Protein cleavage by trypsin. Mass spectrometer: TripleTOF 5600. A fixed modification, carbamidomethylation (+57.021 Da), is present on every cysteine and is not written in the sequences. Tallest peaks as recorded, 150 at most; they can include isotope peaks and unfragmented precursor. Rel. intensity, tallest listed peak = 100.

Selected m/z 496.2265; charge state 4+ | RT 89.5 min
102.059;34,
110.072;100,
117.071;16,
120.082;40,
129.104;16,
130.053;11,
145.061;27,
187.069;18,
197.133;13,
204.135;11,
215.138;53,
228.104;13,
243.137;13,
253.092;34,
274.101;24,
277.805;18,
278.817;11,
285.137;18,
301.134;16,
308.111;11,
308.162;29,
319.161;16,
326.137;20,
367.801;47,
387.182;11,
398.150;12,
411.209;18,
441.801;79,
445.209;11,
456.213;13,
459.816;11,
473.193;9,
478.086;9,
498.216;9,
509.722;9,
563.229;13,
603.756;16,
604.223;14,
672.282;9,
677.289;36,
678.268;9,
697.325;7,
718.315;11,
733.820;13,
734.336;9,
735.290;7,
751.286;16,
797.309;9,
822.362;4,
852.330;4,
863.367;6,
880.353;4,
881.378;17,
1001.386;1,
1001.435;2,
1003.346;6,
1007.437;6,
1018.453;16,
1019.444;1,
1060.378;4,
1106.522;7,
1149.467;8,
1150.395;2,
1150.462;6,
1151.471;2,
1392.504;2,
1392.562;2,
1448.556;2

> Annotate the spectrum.
204.135 is y2; 319.161 is y3; 456.213 is y4; 718.315 is y6; 881.378 is y7; 1018.453 is y8; 509.722 is y8(2+); 1149.467 is y9; 603.756 is y10(2+); 677.289 is y11(2+); 733.820 is y12(2+); 145.061 is b2; 274.101 is b3; 387.182 is b4; 129.104 is y1-18; 863.367 is y7-18; 498.216 is b5-18; 473.193 is internal FGMH; 110.072 is imm H; 120.082 is imm F; 1150.462 is y9 M+1; 1151.471 is y9 M+2

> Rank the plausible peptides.
* SGELEIFGMHYDFHDGK, 0.99